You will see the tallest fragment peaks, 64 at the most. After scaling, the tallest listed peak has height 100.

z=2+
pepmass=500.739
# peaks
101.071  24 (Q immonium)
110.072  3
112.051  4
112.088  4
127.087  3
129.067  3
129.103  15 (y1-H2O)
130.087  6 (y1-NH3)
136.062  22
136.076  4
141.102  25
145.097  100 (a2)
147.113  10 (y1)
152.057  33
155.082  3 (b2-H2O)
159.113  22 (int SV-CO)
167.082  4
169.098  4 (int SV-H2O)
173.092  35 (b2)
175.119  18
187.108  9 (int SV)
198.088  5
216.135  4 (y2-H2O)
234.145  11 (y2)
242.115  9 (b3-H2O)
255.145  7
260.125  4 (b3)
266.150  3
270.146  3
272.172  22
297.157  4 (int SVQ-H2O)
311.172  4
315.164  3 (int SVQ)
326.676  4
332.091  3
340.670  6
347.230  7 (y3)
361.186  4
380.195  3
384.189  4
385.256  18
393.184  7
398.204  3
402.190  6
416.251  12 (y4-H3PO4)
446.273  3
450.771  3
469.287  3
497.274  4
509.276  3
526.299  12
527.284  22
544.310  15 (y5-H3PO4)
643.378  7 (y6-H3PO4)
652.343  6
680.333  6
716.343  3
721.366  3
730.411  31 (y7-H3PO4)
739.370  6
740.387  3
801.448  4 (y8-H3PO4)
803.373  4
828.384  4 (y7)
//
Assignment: TASVQS[Phospho]LSK (firm)
Modifications: phosphorylation on S6 | Molecular formula: C38H70N11O18P | Bonds covered: 5 of 8 | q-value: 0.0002 | Protein match: Phosphatidylserine decarboxylase proenzyme 2 (PSD2, Q1K8E2) | Location: 355-363 | Order not fixed by the main ion series: T1-A2, V4-S6

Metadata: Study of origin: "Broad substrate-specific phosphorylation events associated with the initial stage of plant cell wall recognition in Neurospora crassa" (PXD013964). The sample material stems from Neurospora crassa. Recorded for this sample: strain: FGSC 2489; genotype: wild type; medium: Vogel's salts, pre-grown on 2% sucrose; treatment: D-galacturonic acid + L-rhamnose; dose: 1 mM each; time: 2 minute; extract: IMAC phosphopeptide enrichment. The peptides result from digestion with trypsin. Instrument | Q Exactive.